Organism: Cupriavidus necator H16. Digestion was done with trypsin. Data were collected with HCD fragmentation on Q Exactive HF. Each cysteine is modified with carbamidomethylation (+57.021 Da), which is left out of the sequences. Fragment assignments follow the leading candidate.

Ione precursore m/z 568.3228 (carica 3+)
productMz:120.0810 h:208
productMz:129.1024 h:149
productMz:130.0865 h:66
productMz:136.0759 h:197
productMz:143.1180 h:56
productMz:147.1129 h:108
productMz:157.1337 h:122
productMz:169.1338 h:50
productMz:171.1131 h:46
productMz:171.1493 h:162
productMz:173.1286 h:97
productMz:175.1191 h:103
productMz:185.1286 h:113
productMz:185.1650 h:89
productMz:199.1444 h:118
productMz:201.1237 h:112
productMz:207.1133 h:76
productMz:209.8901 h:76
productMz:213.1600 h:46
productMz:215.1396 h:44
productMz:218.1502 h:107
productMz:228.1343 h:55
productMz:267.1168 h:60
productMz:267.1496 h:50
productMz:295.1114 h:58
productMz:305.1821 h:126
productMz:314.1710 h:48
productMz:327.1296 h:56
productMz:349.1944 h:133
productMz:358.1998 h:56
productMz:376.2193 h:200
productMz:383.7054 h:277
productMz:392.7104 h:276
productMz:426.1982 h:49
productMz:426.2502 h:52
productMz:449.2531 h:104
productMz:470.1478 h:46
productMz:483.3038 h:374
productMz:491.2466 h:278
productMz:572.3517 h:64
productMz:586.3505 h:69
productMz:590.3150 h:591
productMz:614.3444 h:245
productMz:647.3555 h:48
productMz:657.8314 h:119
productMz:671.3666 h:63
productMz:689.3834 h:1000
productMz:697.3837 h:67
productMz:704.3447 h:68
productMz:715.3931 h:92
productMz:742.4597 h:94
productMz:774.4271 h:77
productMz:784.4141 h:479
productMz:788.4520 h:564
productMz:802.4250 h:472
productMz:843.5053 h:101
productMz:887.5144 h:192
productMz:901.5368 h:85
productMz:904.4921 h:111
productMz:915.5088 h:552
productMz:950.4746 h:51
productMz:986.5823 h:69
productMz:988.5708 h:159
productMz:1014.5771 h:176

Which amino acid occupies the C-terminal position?
Lysine, symbol K.

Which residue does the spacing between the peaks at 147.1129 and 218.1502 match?
The residue matching the gap of 71.0373 is alanine (A), residue mass 71.0371.

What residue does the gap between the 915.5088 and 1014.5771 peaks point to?
gap=99.0683; residue=valine (V); residue mass=99.0684

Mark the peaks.
y(1) = 147.11 | y(2) = 218.15 | y(3) = 305.18 | y(4) = 376.22 | y(5) = 491.25 | y(6) = 590.32 | y(7) = 689.38 | y(8) = 788.45 | y(9) = 901.54 | y(10) = 988.57 | b(4) = 483.30 | b(5) = 614.34 | b(6) = 715.39 | b(6)++ = 358.20 | b(7) = 802.43 | b(8) = 915.51 | b(9) = 1014.58 | y(1)-H2O = 129.10 | y(1)-NH3 = 130.09 | y(2)-NH3 = 201.12 | y(7)-H2O = 671.37 | b(6)-H2O = 697.38 | b(6)-H2O++ = 349.19 | b(7)-H2O = 784.41 | b(7)-H2O++ = 392.71 | b(8)-H2O++ = 449.25 | a(5) = 586.35 | a(7) = 774.43 | a(8) = 887.51 | a(9) = 986.58 | internal VV-CO = 171.15 | internal IV-CO = 185.17 | internal VV = 199.14 | internal IV = 213.16 | internal VVD = 314.17

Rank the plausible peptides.
- RIVNMTSLVVVDASAK	firm, 99%

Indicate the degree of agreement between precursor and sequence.
Error +1.1 ppm vs. calculated m/z 568.3222.

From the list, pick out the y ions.
y1, y2, y3, y4, y5, y6, y7, y8, y9 and y10.